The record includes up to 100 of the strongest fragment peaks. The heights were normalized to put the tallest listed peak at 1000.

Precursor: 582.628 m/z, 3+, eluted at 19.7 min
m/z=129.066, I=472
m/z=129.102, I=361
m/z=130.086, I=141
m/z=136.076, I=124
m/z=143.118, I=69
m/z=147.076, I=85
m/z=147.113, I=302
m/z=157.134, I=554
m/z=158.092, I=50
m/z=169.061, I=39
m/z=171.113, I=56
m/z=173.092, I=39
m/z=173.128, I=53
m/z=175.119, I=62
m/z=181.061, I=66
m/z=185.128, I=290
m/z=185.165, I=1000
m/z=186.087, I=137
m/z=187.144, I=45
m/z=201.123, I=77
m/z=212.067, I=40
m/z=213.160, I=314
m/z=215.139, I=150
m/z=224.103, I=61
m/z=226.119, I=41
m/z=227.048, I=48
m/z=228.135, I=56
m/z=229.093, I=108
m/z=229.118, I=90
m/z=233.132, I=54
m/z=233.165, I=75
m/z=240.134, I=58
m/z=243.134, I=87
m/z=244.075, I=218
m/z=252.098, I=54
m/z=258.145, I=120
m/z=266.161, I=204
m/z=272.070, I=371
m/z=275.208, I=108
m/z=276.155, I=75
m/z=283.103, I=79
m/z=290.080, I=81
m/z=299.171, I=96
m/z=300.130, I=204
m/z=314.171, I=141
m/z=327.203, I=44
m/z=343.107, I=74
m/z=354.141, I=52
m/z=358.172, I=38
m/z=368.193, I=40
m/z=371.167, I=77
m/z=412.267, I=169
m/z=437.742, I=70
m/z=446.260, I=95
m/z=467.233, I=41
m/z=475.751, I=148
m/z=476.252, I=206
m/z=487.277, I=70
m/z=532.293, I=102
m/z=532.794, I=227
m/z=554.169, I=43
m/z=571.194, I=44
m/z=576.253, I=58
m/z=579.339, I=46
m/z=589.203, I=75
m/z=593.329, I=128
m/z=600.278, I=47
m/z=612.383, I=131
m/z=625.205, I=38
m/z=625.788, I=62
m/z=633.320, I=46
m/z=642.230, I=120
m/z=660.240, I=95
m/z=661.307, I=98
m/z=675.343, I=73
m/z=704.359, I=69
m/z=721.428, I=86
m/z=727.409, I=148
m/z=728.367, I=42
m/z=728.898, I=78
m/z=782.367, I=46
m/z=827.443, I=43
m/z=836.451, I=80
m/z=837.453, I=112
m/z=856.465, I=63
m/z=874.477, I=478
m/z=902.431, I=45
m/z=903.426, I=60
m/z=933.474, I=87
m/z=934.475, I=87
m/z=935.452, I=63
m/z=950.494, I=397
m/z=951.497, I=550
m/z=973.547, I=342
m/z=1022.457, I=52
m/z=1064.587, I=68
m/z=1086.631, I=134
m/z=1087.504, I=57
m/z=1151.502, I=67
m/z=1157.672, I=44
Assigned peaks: 147.113 y1 +K; 275.208 y2 +K; 412.267 y3 +H; 612.383 y5 +TV; 727.409 y6 +D; 874.477 y7 +F; 437.742 y7 2+; 973.547 y8 +V; 487.277 y8 2+; 1086.631 y9 +L; 1157.672 y10 +A; 579.339 y10 2+; 728.898 y13 2+ +ANN; 290.080 b2 +EC(+57.02); 589.203 b5 +ANN; 660.240 b6 +A; 129.102 y1-H2O; 130.086 y1-NH3; 856.465 y7-H2O; 272.070 b2-H2O; 343.107 b3-H2O; 571.194 b5-H2O; 642.230 b6-H2O; 299.171 int. NAL; 300.130 int. ANN; 371.167 int. ANNA
Match: EC(+57.02)ANNALVFDTVHKK [0.99]
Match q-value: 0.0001; Source protein: Ferredoxin (Cthe_1546, A3DFP4); Residues: 207-221; Organism: Acetivibrio thermocellus; Measured neutral mass: 1744.862 Da

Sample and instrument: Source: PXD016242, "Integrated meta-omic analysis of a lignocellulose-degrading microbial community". Sample conditions: organism: SEM1b microbial consortium (Ruminiclostridium thermocellum, Coprothermobacter proteolyticus, Methanothermobacter thermautotrophicus and others); material: cells from culture; medium: spruce cellulose medium; time: 23 h. Digestion of the proteins employed trypsin. For these measurements the instrument was Q Exactive and fragmentation was done by HCD.